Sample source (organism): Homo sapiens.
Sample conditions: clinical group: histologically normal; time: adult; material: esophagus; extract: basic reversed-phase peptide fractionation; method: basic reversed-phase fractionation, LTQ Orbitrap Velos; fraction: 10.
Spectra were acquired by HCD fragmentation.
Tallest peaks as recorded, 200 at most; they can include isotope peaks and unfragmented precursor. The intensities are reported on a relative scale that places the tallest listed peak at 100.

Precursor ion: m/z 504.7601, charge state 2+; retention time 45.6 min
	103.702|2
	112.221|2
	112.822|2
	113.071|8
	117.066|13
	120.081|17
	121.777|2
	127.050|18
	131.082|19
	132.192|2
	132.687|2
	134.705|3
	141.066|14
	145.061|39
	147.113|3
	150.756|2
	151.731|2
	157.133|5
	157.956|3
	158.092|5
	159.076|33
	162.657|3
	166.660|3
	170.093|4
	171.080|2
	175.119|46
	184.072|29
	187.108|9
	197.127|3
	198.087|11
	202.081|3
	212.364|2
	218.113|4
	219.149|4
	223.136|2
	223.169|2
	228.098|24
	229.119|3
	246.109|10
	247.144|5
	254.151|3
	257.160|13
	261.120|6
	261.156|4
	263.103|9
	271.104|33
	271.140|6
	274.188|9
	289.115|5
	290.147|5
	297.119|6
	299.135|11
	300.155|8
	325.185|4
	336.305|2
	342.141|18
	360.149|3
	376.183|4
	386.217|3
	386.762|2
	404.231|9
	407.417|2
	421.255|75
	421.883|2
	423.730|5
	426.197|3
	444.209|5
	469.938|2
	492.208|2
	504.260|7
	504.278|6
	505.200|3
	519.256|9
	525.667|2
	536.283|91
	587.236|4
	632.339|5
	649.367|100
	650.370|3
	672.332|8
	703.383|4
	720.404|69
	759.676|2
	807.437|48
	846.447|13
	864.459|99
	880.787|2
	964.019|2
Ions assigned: y1 +R = 175.119, y2 +V = 274.188, y3 +F = 421.255, y4 +D = 536.283, y5 +L = 649.367, y5²⁺ = 325.185, y6 +A = 720.404, y7 +S = 807.437, y8 +G = 864.459, b1 +[Carbamyl]-T = 145.061, b2 +G = 202.081, b3 +S = 289.115, b4 +A = 360.149, y1-NH3 = 158.092, y2-NH3 = 257.160, y3-NH3 = 404.231, y4-NH3 = 519.256, y5-NH3 = 632.339, y6-NH3 = 703.383, y8-H2O = 846.447, y8-H2O²⁺ = 423.730, b2-H2O = 184.072, b3-H2O = 271.104, b4-H2O = 342.141, a1 = 117.066, a3 = 261.120, int(SA-CO) = 131.082, int(SA-H2O) = 141.066, int(SA) = 159.076, int(FV-CO) = 219.149, int(LD) = 229.119, int(FV) = 247.144, int(DF) = 263.103, int(ALD) = 300.155, imm. F = 120.081, y5+i = 650.370
Leading candidate: [Carbamyl]-TGSALDFVR
Reliability: 0.99
PTMs: carbamylation on the N-terminus
Formula: C43H69N13O15
Calculated mass: 1007.5036 Da
Backbone bonds with an ion: 8 of 8
Taxon: Homo sapiens
Neutral mass: 1007.506 Da
Order not fixed by the main ion series: none